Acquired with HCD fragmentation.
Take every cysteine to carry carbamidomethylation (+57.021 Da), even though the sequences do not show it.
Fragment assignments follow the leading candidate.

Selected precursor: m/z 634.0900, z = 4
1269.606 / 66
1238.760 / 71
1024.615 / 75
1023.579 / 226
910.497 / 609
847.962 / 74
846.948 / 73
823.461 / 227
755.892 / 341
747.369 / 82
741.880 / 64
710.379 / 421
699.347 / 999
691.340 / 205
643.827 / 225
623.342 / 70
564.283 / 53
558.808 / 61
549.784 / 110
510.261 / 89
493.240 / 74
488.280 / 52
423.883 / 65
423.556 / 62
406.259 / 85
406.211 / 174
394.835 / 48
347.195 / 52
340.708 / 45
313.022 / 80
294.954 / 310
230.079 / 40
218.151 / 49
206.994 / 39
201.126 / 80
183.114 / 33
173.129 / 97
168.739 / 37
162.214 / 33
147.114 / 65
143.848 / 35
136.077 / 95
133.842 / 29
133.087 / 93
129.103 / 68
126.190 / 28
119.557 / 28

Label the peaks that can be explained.
y1+: 147.114
y2+: 218.151
y3+: 347.195
y4+: 510.261
y5+: 623.342
y6+: 710.379
y7+: 823.461
y8+: 910.497
y9+: 1023.579
b8++: 493.240
b9++: 549.784
b11+++: 423.883
b12++: 699.347
b13++: 755.892
y1-H2O+: 129.103
y2-NH3+: 201.126
b13-NH3++: 747.369
b15-H2O++: 846.948
internal ND: 230.079
immonium Y: 136.077

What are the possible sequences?
KLRDQNDDLNGQILSLSLYEAK - 99%

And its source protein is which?
Rab11 family-interacting protein 4 (RAB11FIP4, Q86YS3), residues 555 to 576.

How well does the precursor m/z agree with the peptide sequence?
The theoretical m/z is 634.0869, which gives an error of +4.9 ppm.

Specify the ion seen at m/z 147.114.
The annotation at m/z 147.114 is y1+, which stands for the last residue (K), charge 1+.

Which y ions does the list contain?
y1, y2, y3, y4, y5, y6, y7, y8 and y9.